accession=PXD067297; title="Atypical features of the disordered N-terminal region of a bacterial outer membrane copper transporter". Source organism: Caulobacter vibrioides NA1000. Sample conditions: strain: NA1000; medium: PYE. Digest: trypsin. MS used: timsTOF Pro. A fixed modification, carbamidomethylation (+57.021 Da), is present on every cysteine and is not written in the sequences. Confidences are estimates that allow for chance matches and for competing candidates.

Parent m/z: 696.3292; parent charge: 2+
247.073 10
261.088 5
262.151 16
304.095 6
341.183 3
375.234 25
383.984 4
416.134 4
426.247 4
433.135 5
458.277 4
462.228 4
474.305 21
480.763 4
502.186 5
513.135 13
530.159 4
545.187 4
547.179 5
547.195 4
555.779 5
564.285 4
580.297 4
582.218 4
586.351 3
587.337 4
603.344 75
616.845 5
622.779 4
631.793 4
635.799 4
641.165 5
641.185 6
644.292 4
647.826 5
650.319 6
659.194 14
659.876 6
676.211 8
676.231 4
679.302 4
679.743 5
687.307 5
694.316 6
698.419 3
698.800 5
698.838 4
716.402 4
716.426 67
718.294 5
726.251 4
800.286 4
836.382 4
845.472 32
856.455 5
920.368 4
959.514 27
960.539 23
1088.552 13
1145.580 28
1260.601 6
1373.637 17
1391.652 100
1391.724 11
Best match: MDGENELEVLSR
Chance of being right: 99%
Alternative assignments: none found
Modified residues: none | Formula: C56H94N16O23S | Calculated monoisotopic mass: 1390.6398 Da | Bond coverage: 10 of 11 | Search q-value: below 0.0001 | Protein match: Thiamine monophosphate synthase TenI (CCNA_03862, A0A0H3CDD5) | Residues: 1-12 | Protein's organism: Caulobacter vibrioides | Measured neutral mass: 1390.644 Da | Order not fixed by the main ion series: S11-R12
Peak assignments:
247.073 10 b2
261.088 5 ?
262.151 16 y2
304.095 6 b3
341.183 3 ?
375.234 25 y3
383.984 4 ?
416.134 4 ?
426.247 4 ?
433.135 5 b4
458.277 4 ?
462.228 4 ?
474.305 21 y4
480.763 4 ?
502.186 5 ?
513.135 13 ?
530.159 4 b5-NH3
545.187 4 ?
547.179 5 b5
547.195 4 ?
555.779 5 ?
564.285 4 y10-H2O++
580.297 4 ?
582.218 4 ?
586.351 3 ?
587.337 4 ?
603.344 75 y5
616.845 5 ?
622.779 4 ?
631.793 4 ?
635.799 4 ?
641.165 5 ?
641.185 6 ?
644.292 4 ?
647.826 5 ?
650.319 6 ?
659.194 14 b6-NH3
659.876 6 ?
676.211 8 ?
676.231 4 b6
679.302 4 ?
679.743 5 ?
687.307 5 ?
694.316 6 ?
698.419 3 y6-H2O
698.800 5 ?
698.838 4 ?
716.402 4 ?
716.426 67 y6
718.294 5 ?
726.251 4 ?
800.286 4 ?
836.382 4 ?
845.472 32 y7
856.455 5 ?
920.368 4 ?
959.514 27 y8
960.539 23 ?
1088.552 13 y9
1145.580 28 y10
1260.601 6 y11
1373.637 17 ?
1391.652 100 precursor
1391.724 11 ?